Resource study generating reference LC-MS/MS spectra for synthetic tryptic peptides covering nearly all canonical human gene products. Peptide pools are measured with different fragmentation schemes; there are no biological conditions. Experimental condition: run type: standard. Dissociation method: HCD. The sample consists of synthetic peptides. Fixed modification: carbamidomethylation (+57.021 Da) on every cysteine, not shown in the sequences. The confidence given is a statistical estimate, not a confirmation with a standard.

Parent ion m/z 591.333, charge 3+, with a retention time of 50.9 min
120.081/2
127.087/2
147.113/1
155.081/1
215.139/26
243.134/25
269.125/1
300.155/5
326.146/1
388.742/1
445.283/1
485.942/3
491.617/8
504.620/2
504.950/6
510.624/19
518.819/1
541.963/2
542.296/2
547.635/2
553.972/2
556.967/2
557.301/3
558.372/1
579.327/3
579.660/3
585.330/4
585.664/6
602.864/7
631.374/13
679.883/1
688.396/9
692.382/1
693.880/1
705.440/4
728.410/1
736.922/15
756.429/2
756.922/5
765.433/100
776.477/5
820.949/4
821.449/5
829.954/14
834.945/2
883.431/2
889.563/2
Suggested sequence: LEGPNGPAFLAFARALK, 99%
Modifications: none; Chemical formula: C83H130N22O21; Intensity explained: 89%; Measured neutral mass: 1770.977 Da
Fragment ions: y15^2 = 765.43, a2 = 215.14, b2 = 243.13, y15^3 = 510.62, y14^2 = 736.92, y16^2 = 829.95, y12^2 = 631.37, y13^2 = 688.40, y14^3 = 491.62, y11^2 = 602.86, prec-NH3^3 = 585.66, y15-NH3^2 = 756.92, b3 = 300.16, y7 = 776.48, y16-H2O^2 13C = 821.45, y16-H2O^2 = 820.95, prec-H2O^3 = 585.33, y6 = 705.44, imm(F) = 120.08, b9 = 883.43, y8 = 889.56, int GP-CO = 127.09, y1 = 147.11, y7^2 = 388.74, y9^2 = 518.82, y8^2 = 445.28, y5 = 558.37, int GPNG = 326.15, y14-NH3^2 = 728.41, y13-NH3^2 = 679.88, int GP = 155.08, int GPN = 269.13